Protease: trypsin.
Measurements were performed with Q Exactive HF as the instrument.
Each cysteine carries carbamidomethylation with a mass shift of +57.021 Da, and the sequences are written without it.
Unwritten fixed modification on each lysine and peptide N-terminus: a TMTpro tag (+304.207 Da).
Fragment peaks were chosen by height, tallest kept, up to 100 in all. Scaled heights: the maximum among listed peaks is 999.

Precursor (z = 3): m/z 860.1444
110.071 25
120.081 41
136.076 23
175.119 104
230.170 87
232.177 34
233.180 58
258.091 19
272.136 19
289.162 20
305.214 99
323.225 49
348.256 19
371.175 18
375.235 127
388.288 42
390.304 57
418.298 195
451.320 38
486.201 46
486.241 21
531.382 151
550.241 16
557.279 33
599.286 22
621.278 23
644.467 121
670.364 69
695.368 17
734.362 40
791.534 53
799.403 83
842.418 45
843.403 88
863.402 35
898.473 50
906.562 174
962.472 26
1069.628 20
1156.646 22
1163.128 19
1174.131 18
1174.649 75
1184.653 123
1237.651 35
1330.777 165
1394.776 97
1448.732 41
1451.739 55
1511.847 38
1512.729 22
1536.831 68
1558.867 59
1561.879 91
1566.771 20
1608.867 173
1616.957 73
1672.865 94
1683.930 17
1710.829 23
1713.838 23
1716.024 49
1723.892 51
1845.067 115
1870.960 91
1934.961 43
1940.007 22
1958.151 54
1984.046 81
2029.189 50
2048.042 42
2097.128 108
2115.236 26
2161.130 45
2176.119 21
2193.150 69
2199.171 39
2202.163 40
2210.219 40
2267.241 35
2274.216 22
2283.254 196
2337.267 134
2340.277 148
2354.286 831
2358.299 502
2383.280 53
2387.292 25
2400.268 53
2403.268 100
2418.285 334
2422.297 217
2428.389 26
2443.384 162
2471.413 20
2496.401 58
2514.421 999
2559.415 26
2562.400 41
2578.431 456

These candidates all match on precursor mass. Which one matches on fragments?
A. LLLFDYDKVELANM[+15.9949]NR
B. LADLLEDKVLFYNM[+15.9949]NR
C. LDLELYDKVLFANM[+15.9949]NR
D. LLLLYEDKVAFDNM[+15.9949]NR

The answer is A.

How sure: almost certain
Labelled peaks:
mz,ion
120.081,imm F
136.076,imm Y
175.119,y1+
272.136,y2-NH3+
289.162,y2+
305.214,cleaved tag
390.304,a1+
418.298,b1+
486.241,y4-CH4SO+
531.382,b2+
550.241,y4+
557.279,y5-CH4SO+
621.278,y5+
644.467,b3+
670.364,y6-CH4SO+
734.362,y6+
791.534,b4+
799.403,y7-CH4SO+
863.402,y7+
898.473,y8-CH4SO+
906.562,b5+
962.472,y8+
1069.628,b6+
1184.653,b7+
1330.777,y9-CH4SO+
1394.776,y9+
1608.867,y11-CH4SO+
1616.957,b8+
1672.865,y11+
1716.024,b9+
1723.892,y12-CH4SO+
1845.067,b10+
1870.960,y13-CH4SO+
1934.961,y13+
1958.151,b11+
1984.046,y14-CH4SO+
2029.189,b12+
2048.042,y14+
2097.128,y15-CH4SO+
2161.130,y15+
2387.292,b15-NH3+
2578.431,precursor+